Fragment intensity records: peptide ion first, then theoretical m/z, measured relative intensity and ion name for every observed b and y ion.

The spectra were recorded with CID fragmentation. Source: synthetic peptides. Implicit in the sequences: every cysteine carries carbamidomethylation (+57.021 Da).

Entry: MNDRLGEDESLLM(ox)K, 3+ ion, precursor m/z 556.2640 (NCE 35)
mz 204.120 intens 0.2 <y(3)^2>
mz 246.091 intens 6.3 <b(2)>
mz 259.113 intens 0.7 <b(4)^2>
mz 260.662 intens 0.7 <y(4)^2>
mz 294.148 intens 8.7 <y(2)>
mz 304.178 intens 1.6 <y(5)^2>
mz 315.655 intens 0.5 <b(5)^2>
mz 344.166 intens 2.0 <b(6)^2>
mz 361.118 intens 2.1 <b(3)>
mz 368.699 intens 1.7 <y(6)^2>
mz 407.232 intens 22.5 <y(3)>
mz 408.687 intens 12.9 <b(7)^2>
mz 426.213 intens 6.8 <y(7)^2>
mz 466.201 intens 25.5 <b(8)^2>
mz 490.734 intens 3.3 <y(8)^2>
mz 517.219 intens 7.6 <b(4)>
mz 519.245 intens 5.7 <y(9)^2>
mz 520.316 intens 19.4 <y(4)>
mz 530.722 intens 17.7 <b(9)^2>
mz 574.238 intens 9.0 <b(10)^2>
mz 575.787 intens 3.6 <y(10)^2>
mz 607.348 intens 49.0 <y(5)>
mz 630.303 intens 10.8 <b(5)>
mz 630.780 intens 10.8 <b(11)^2>
mz 653.837 intens 9.3 <y(11)^2>
mz 687.322 intens 11.3 <b(12)^2>
mz 687.324 intens 11.3 <b(6)>
mz 711.351 intens 49.8 <y(12)^2>
mz 736.391 intens 26.0 <y(6)>
mz 760.840 intens 12.8 <b(13)^2>
mz 768.372 intens 100.0 <y(13)^2>
mz 816.367 intens 12.6 <b(7)>
mz 851.418 intens 16.3 <y(7)>
mz 931.394 intens 5.0 <b(8)>
mz 980.461 intens 1.7 <y(8)>
mz 1037.482 intens 1.7 <y(9)>
mz 1060.436 intens 1.7 <b(9)>
mz 1147.468 intens 0.8 <b(10)>
mz 1150.566 intens 0.3 <y(10)>
mz 1260.552 intens 0.6 <b(11)>

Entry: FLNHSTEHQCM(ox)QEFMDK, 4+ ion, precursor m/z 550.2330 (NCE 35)
mz 256.634 intens 1.8 <b(4)^2>
mz 261.160 intens 6.6 <b(2)>
mz 262.140 intens 6.2 <y(2)>
mz 270.628 intens 3.3 <y(4)^2>
mz 300.150 intens 1.2 <b(5)^2>
mz 335.149 intens 0.3 <y(5)^2>
mz 350.674 intens 0.6 <b(6)^2>
mz 365.505 intens 1.8 <b(9)^3>
mz 375.203 intens 2.1 <b(3)>
mz 393.180 intens 18.4 <y(3)>
mz 399.179 intens 3.8 <y(6)^2>
mz 415.196 intens 1.5 <b(7)^2>
mz 418.849 intens 12.1 <b(10)^3>
mz 457.183 intens 2.9 <y(10)^3>
mz 467.861 intens 20.3 <b(11)^3>
mz 472.696 intens 3.9 <y(7)^2>
mz 483.725 intens 8.8 <b(8)^2>
mz 500.197 intens 6.2 <y(11)^3>
mz 510.547 intens 39.7 <b(12)^3>
mz 512.262 intens 5.6 <b(4)>
mz 540.249 intens 100.0 <y(4)>
mz 553.561 intens 2.8 <b(13)^3>
mz 599.294 intens 2.8 <b(5)>
mz 602.584 intens 5.8 <b(14)^3>
mz 608.576 intens 5.2 <y(14)^3>
mz 616.741 intens 4.5 <y(9)^2>
mz 627.770 intens 24.6 <b(10)^2>
mz 669.291 intens 29.6 <y(5)>
mz 684.606 intens 19.6 <b(16)^3>
mz 685.270 intens 2.6 <y(10)^2>
mz 701.287 intens 72.6 <b(11)^2>
mz 749.792 intens 1.5 <y(11)^2>
mz 765.317 intens 51.1 <b(12)^2>
mz 797.350 intens 9.3 <y(6)>
mz 800.315 intens 2.4 <y(12)^2>
mz 829.838 intens 33.1 <b(13)^2>
mz 843.831 intens 1.3 <y(13)^2>
mz 903.372 intens 8.4 <b(14)^2>
mz 944.385 intens 1.0 <y(7)>
mz 966.443 intens 0.9 <b(8)>
mz 968.892 intens 0.3 <b(15)^2>
mz 1026.406 intens 0.2 <b(16)^2>
mz 1094.501 intens 0.2 <b(9)>
mz 1104.416 intens 0.5 <y(8)>
mz 1232.474 intens 0.1 <y(9)>
mz 1401.567 intens 0.1 <b(11)>

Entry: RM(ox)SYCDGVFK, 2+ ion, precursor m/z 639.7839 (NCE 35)
mz 294.181 intens 43.7 <y(2)>
mz 304.144 intens 2.2 <b(2)>
mz 363.168 intens 0.3 <y(6)^2>
mz 391.176 intens 0.7 <b(3)>
mz 393.250 intens 2.0 <y(3)>
mz 415.152 intens 1.5 <b(6)^2>
mz 443.663 intens 3.3 <b(7)^2>
mz 450.271 intens 100.0 <y(4)>
mz 488.216 intens 0.7 <y(8)^2>
mz 493.197 intens 4.5 <b(8)^2>
mz 554.239 intens 4.6 <b(4)>
mz 561.733 intens 1.3 <y(9)^2>
mz 565.298 intens 5.2 <y(5)>
mz 566.731 intens 5.4 <b(9)^2>
mz 714.270 intens 4.8 <b(5)>
mz 725.329 intens 2.7 <y(6)>
mz 829.297 intens 87.7 <b(6)>
mz 886.318 intens 15.3 <b(7)>
mz 888.392 intens 2.4 <y(7)>
mz 975.424 intens 3.1 <y(8)>
mz 985.387 intens 80.4 <b(8)>
mz 1122.459 intens 4.6 <y(9)>
mz 1132.455 intens 37.9 <b(9)>

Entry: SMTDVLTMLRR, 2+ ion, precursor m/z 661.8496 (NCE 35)
mz 219.080 intens 2.8 <b(2)>
mz 320.127 intens 1.1 <b(3)>
mz 331.220 intens 1.8 <y(2)>
mz 338.700 intens 1.4 <y(5)^2>
mz 395.242 intens 4.7 <y(6)^2>
mz 435.154 intens 6.4 <b(4)>
mz 444.776 intens 100.0 <y(7)^2>
mz 502.289 intens 8.2 <y(8)^2>
mz 534.223 intens 5.4 <b(5)>
mz 552.813 intens 7.7 <y(9)^2>
mz 575.345 intens 4.6 <y(4)>
mz 618.334 intens 5.8 <y(10)^2>
mz 647.307 intens 11.1 <b(6)>
mz 676.392 intens 5.4 <y(5)>
mz 748.355 intens 3.2 <b(7)>
mz 789.476 intens 5.1 <y(6)>
mz 879.395 intens 2.7 <b(8)>
mz 888.545 intens 1.1 <y(7)>
mz 992.479 intens 1.4 <b(9)>
mz 1003.572 intens 1.5 <y(8)>
mz 1104.619 intens 2.5 <y(9)>
mz 1148.580 intens 24.0 <b(10)>

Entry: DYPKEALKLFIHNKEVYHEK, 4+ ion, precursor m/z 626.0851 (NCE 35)
mz 207.111 intens 1.2 <y(3)^2>
mz 276.155 intens 6.6 <y(2)>
mz 279.098 intens 13.3 <b(2)>
mz 288.642 intens 1.0 <y(4)^2>
mz 311.499 intens 1.7 <y(7)^3>
mz 317.148 intens 1.2 <b(5)^2>
mz 338.177 intens 2.2 <y(5)^2>
mz 349.514 intens 1.2 <y(8)^3>
mz 352.666 intens 1.2 <b(6)^2>
mz 353.534 intens 1.5 <b(9)^3>
mz 376.150 intens 2.5 <b(3)>
mz 395.200 intens 4.2 <y(9)^3>
mz 402.557 intens 1.4 <b(10)^3>
mz 409.208 intens 2.4 <b(7)^2>
mz 413.214 intens 7.7 <y(3)>
mz 440.252 intens 2.2 <b(11)^3>
mz 473.256 intens 3.7 <b(8)^2>
mz 485.938 intens 6.7 <b(12)^3>
mz 504.245 intens 5.8 <b(4)>
mz 519.612 intens 25.3 <y(12)^3>
mz 523.767 intens 15.8 <y(8)^2>
mz 523.952 intens 15.8 <b(13)^3>
mz 562.310 intens 25.7 <y(13)^3>
mz 566.651 intens 57.7 <b(14)^3>
mz 576.278 intens 19.8 <y(4)>
mz 592.296 intens 16.4 <y(9)^2>
mz 600.005 intens 20.4 <y(14)^3>
mz 603.332 intens 10.8 <b(10)^2>
mz 609.665 intens 22.3 <b(15)^3>
mz 633.288 intens 9.8 <b(5)>
mz 642.688 intens 8.3 <b(16)^3>
mz 648.838 intens 11.9 <y(10)^2>
mz 666.698 intens 15.0 <y(16)^3>
mz 675.346 intens 27.0 <y(5)>
mz 697.042 intens 9.9 <b(17)^3>
mz 704.325 intens 27.4 <b(6)>
mz 709.397 intens 34.9 <y(17)^3>
mz 722.373 intens 76.9 <y(11)^2>
mz 728.403 intens 18.1 <b(12)^2>
mz 741.748 intens 7.2 <y(18)^3>
mz 778.915 intens 100.0 <y(12)^2>
mz 796.102 intens 22.8 <y(19)^3>
mz 804.389 intens 46.2 <y(6)>
mz 817.409 intens 25.1 <b(7)>
mz 842.962 intens 25.4 <y(13)^2>
mz 849.472 intens 4.6 <b(14)^2>
mz 899.504 intens 6.4 <y(14)^2>
mz 932.484 intens 12.2 <y(7)>
mz 935.023 intens 7.2 <y(15)^2>
mz 945.504 intens 11.5 <b(8)>
mz 963.528 intens 1.6 <b(16)^2>
mz 999.544 intens 29.5 <y(16)^2>
mz 1045.059 intens 1.1 <b(17)^2>
mz 1046.526 intens 7.3 <y(8)>
mz 1058.588 intens 1.2 <b(9)>
mz 1063.591 intens 2.9 <y(17)^2>
mz 1112.118 intens 0.5 <y(18)^2>
mz 1113.589 intens 0.3 <b(18)^2>
mz 1183.585 intens 1.4 <y(9)>
mz 1193.650 intens 0.3 <y(19)^2>
mz 1205.656 intens 0.6 <b(10)>
mz 1296.670 intens 0.5 <y(10)>
mz 1318.741 intens 0.5 <b(11)>
mz 1443.738 intens 0.3 <y(11)>

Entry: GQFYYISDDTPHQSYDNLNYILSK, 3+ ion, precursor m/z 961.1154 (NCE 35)
mz 312.192 intens 0.6 <y(5)^2>
mz 333.156 intens 19.1 <b(3)>
mz 347.229 intens 4.5 <y(3)>
mz 369.213 intens 0.2 <y(6)^2>
mz 460.313 intens 5.2 <y(4)>
mz 496.219 intens 21.7 <b(4)>
mz 540.290 intens 0.4 <y(9)^2>
mz 621.822 intens 1.8 <y(10)^2>
mz 623.376 intens 5.9 <y(5)>
mz 659.282 intens 38.9 <b(5)>
mz 665.338 intens 0.3 <y(11)^2>
mz 729.367 intens 4.3 <y(12)^2>
mz 737.419 intens 16.8 <y(6)>
mz 772.366 intens 66.0 <b(6)>
mz 797.897 intens 17.6 <y(13)^2>
mz 820.355 intens 3.9 <b(14)^2>
mz 850.503 intens 9.2 <y(7)>
mz 859.398 intens 22.4 <b(7)>
mz 896.947 intens 100.0 <y(15)^2>
mz 901.886 intens 6.6 <b(15)^2>
mz 964.546 intens 8.5 <y(8)>
mz 974.425 intens 4.5 <b(8)>
mz 1016.421 intens 5.2 <b(17)^2>
mz 1072.963 intens 7.4 <b(18)^2>
mz 1079.573 intens 13.6 <y(9)>
mz 1089.452 intens 23.1 <b(9)>
mz 1129.985 intens 2.6 <b(19)^2>
mz 1190.500 intens 31.0 <b(10)>
mz 1242.636 intens 8.9 <y(10)>
mz 1287.553 intens 1.0 <b(11)>
mz 1329.668 intens 12.2 <y(11)>
mz 1368.117 intens 4.9 <b(23)^2>
mz 1412.659 intens 0.4 <y(23)^2>
mz 1424.612 intens 1.7 <b(12)>
mz 1457.727 intens 4.2 <y(12)>
mz 1594.786 intens 0.7 <y(13)>
mz 1639.702 intens 0.5 <b(14)>
mz 1691.839 intens 3.7 <y(14)>
mz 1792.886 intens 2.3 <y(15)>
mz 1907.913 intens 0.7 <y(16)>
mz 1917.793 intens 0.2 <b(16)>

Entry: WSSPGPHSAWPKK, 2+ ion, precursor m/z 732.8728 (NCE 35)
mz 274.119 intens 3.3 <b(2)>
mz 275.208 intens 3.5 <y(2)>
mz 361.151 intens 5.3 <b(3)>
mz 372.261 intens 27.6 <y(3)>
mz 375.172 intens 1.8 <b(7)^2>
mz 418.688 intens 2.2 <b(8)^2>
mz 427.238 intens 2.4 <y(7)^2>
mz 454.206 intens 2.3 <b(9)^2>
mz 458.203 intens 6.7 <b(4)>
mz 504.275 intens 11.7 <y(9)^2>
mz 515.225 intens 2.9 <b(5)>
mz 547.246 intens 2.8 <b(10)^2>
mz 552.801 intens 100.0 <y(10)^2>
mz 558.340 intens 13.0 <y(4)>
mz 595.773 intens 5.0 <b(11)^2>
mz 596.317 intens 66.4 <y(11)^2>
mz 612.278 intens 1.7 <b(6)>
mz 629.377 intens 9.3 <y(5)>
mz 639.833 intens 8.9 <y(12)^2>
mz 659.820 intens 16.5 <b(12)^2>
mz 716.409 intens 23.4 <y(6)>
mz 749.337 intens 4.6 <b(7)>
mz 836.369 intens 3.4 <b(8)>
mz 853.468 intens 2.3 <y(7)>
mz 907.406 intens 12.0 <b(9)>
mz 950.521 intens 10.3 <y(8)>
mz 1007.542 intens 9.0 <y(9)>
mz 1093.485 intens 59.5 <b(10)>
mz 1104.595 intens 40.6 <y(10)>
mz 1190.538 intens 2.6 <b(11)>
mz 1191.627 intens 8.9 <y(11)>
mz 1278.659 intens 1.5 <y(12)>
mz 1318.633 intens 8.9 <b(12)>

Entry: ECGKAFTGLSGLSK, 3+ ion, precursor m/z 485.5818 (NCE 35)
mz 147.113 intens 2.7 <y(1)>
mz 174.118 intens 0.3 <y(3)^2>
mz 234.145 intens 15.3 <y(2)>
mz 238.102 intens 1.8 <b(4)^2>
mz 246.145 intens 10.2 <y(5)^2>
mz 290.081 intens 4.9 <b(2)>
mz 302.687 intens 15.3 <y(6)^2>
mz 331.198 intens 22.2 <y(7)^2>
mz 347.102 intens 11.8 <b(3)>
mz 347.155 intens 11.8 <b(6)^2>
mz 347.229 intens 11.8 <y(3)>
mz 381.721 intens 52.8 <y(8)^2>
mz 404.250 intens 62.9 <y(4)>
mz 426.189 intens 1.4 <b(8)^2>
mz 455.256 intens 7.8 <y(9)^2>
mz 475.197 intens 9.6 <b(4)>
mz 490.774 intens 0.9 <y(10)^2>
mz 491.282 intens 95.2 <y(5)>
mz 526.247 intens 1.5 <b(10)^2>
mz 546.234 intens 1.8 <b(5)>
mz 554.758 intens 5.1 <b(11)^2>
mz 554.822 intens 5.1 <y(11)^2>
mz 583.332 intens 56.0 <y(12)^2>
mz 604.366 intens 32.7 <y(6)>
mz 611.300 intens 2.0 <b(12)^2>
mz 654.816 intens 1.3 <b(13)^2>
mz 661.388 intens 100.0 <y(7)>
mz 663.348 intens 6.6 <y(13)^2>
mz 693.302 intens 3.0 <b(6)>
mz 762.436 intens 34.9 <y(8)>
mz 794.350 intens 0.6 <b(7)>
mz 851.372 intens 0.5 <b(8)>
mz 909.504 intens 0.5 <y(9)>
mz 964.456 intens 0.1 <b(9)>
mz 980.541 intens 1.0 <y(10)>

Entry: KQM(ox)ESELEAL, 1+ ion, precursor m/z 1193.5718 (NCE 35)
mz 404.196 intens 1.2 <b(3)>
mz 445.266 intens 0.2 <y(4)>
mz 533.239 intens 4.4 <b(4)>
mz 574.308 intens 1.1 <y(5)>
mz 620.271 intens 2.5 <b(5)>
mz 661.340 intens 0.6 <y(6)>
mz 749.313 intens 14.1 <b(6)>
mz 790.383 intens 0.8 <y(7)>
mz 862.398 intens 31.5 <b(7)>
mz 937.418 intens 3.6 <y(8)>
mz 991.440 intens 80.7 <b(8)>
mz 1062.477 intens 100.0 <b(9)>
mz 1065.477 intens 7.2 <y(9)>

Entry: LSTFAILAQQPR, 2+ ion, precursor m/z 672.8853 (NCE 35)
mz 201.123 intens 0.1 <b(2)>
mz 272.172 intens 53.2 <y(2)>
mz 302.171 intens 1.7 <b(3)>
mz 400.230 intens 55.8 <y(3)>
mz 413.251 intens 1.1 <y(7)^2>
mz 449.239 intens 3.1 <b(4)>
mz 520.277 intens 12.7 <b(5)>
mz 522.303 intens 3.3 <y(9)^2>
mz 528.289 intens 69.4 <y(4)>
mz 572.827 intens 4.8 <y(10)^2>
mz 599.326 intens 100.0 <y(5)>
mz 616.343 intens 8.1 <y(11)^2>
mz 633.361 intens 34.2 <b(6)>
mz 712.410 intens 73.8 <y(6)>
mz 746.445 intens 38.8 <b(7)>
mz 817.482 intens 30.5 <b(8)>
mz 825.494 intens 34.9 <y(7)>
mz 896.531 intens 17.2 <y(8)>
mz 945.540 intens 41.5 <b(9)>
mz 1043.600 intens 3.9 <y(9)>
mz 1073.599 intens 66.2 <b(10)>
mz 1144.647 intens 1.6 <y(10)>
mz 1170.652 intens 1.7 <b(11)>
mz 1231.679 intens 0.1 <y(11)>

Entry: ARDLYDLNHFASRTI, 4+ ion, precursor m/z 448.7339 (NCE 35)
mz 132.102 intens 0.6 <y(1)>
mz 172.090 intens 0.1 <b(3)^2>
mz 195.129 intens 0.1 <y(3)^2>
mz 228.146 intens 1.5 <b(2)>
mz 228.632 intens 1.5 <b(4)^2>
mz 233.150 intens 0.3 <y(2)>
mz 238.645 intens 0.1 <y(4)^2>
mz 274.164 intens 0.5 <y(5)^2>
mz 310.164 intens 11.6 <b(5)^2>
mz 343.172 intens 3.6 <b(3)>
mz 347.698 intens 1.2 <y(6)^2>
mz 353.530 intens 7.9 <y(9)^3>
mz 366.849 intens 0.1 <b(9)^3>
mz 367.677 intens 11.6 <b(6)^2>
mz 389.251 intens 0.6 <y(3)>
mz 391.872 intens 13.3 <y(10)^3>
mz 415.872 intens 1.8 <b(10)^3>
mz 416.227 intens 2.3 <y(7)^2>
mz 424.219 intens 6.8 <b(7)^2>
mz 439.551 intens 6.8 <b(11)^3>
mz 456.257 intens 15.6 <b(4)>
mz 468.562 intens 0.1 <b(12)^3>
mz 473.249 intens 17.0 <y(8)^2>
mz 476.283 intens 2.1 <y(4)>
mz 481.241 intens 0.1 <b(8)^2>
mz 483.921 intens 0.2 <y(12)^3>
mz 529.791 intens 19.8 <y(9)^2>
mz 547.320 intens 1.2 <y(5)>
mz 549.770 intens 0.8 <b(9)^2>
mz 574.297 intens 0.6 <y(14)^3>
mz 587.304 intens 100.0 <y(10)^2>
mz 619.320 intens 6.4 <b(5)>
mz 623.304 intens 1.2 <b(10)^2>
mz 658.823 intens 0.1 <b(11)^2>
mz 668.836 intens 3.6 <y(11)^2>
mz 694.388 intens 0.4 <y(6)>
mz 702.339 intens 0.5 <b(12)^2>
mz 725.378 intens 0.1 <y(12)^2>
mz 734.347 intens 2.7 <b(6)>
mz 780.389 intens 0.1 <b(13)^2>
mz 831.447 intens 0.1 <y(7)>
mz 860.942 intens 0.1 <y(14)^2>
mz 945.490 intens 0.1 <y(8)>